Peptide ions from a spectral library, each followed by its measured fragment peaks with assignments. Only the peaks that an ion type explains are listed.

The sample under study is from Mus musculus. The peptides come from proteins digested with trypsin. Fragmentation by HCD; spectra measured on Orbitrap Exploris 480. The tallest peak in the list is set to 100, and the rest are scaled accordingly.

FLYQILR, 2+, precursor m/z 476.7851
120.081 91 imm. F
136.076 30 imm. Y
175.119 18 y1
233.165 64 a2
261.161 24 b2
288.205 15 y2
292.130 13 int. YQ
401.285 13 y3
529.344 24 y4
692.409 100 y5
805.494 20 y6
Assignment confidence: very high, 98%